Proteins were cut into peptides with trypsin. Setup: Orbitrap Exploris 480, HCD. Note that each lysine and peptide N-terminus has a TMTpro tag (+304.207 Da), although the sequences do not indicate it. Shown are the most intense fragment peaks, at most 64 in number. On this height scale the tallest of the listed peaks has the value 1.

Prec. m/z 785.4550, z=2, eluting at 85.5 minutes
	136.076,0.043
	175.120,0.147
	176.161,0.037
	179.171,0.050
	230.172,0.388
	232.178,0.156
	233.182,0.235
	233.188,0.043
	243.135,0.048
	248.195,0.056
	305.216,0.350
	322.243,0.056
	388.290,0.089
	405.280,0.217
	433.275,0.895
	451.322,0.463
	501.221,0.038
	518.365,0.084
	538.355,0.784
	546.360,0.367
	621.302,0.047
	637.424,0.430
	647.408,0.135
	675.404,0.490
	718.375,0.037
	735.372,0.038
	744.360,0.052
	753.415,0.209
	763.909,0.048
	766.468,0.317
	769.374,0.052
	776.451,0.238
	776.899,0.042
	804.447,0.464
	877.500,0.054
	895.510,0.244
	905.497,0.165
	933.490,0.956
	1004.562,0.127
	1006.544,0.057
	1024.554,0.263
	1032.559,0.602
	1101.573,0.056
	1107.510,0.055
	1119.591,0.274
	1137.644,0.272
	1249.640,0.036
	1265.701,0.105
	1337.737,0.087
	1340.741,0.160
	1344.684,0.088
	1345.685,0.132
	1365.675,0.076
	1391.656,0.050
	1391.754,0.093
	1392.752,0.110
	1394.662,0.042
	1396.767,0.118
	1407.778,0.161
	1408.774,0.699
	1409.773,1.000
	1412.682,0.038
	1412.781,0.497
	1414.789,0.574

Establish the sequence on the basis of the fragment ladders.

Precursor neutral mass is 1568.895 Da (m/z 785.4550, charge state 2+).

Reading from the C-terminal end, the y series starts at water plus a proton (19.018):
y1 451.322: +432.304 = K(+304.21)
y2 538.355: +87.033 = S
y3 637.424: +99.069 = V
y4 766.468: +129.044 = E
y5 895.510: +129.042 = E
y6 1024.554: +129.044 = E
y7 1137.644: +113.090 = L/I
From the last y ion to the whole peptide (MH+): 432.26 = Q with the terminal +304.21

The b-ion series, read from the N-terminus, with a start of 1.007 (one proton):
b1 433.275: +432.268 = Q with the terminal +304.21
b2 546.360: +113.085 = L/I
b3 675.404: +129.044 = E
b4 804.447: +129.043 = E
b5 933.490: +129.043 = E
b6 1032.559: +99.069 = V
b7 1119.591: +87.032 = S
Step from the last b ion to MH+ less water: 432.30 = K(+304.21)

The match is the peptide QLEEEVSK. Its calculated mass is 1568.891 Da. Telling L from I takes more than these masses.

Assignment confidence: secure
Assigned peaks:
243.14 LE internal
305.22 tag ion
405.28 a1+
433.28 b1+
451.32 y1+
501.22 LEEE internal
518.37 a2+
538.36 y2+
546.36 b2+
637.42 y3+
647.41 a3+
675.40 b3+
766.47 y4+
776.45 precursor-H2O++
804.45 b4+
877.50 y5-H2O+
895.51 y5+
905.50 a5+
933.49 b5+
1004.56 a6+
1006.54 y6-H2O+
1024.55 y6+
1032.56 b6+
1101.57 b7-H2O+
1119.59 b7+
1137.64 y7+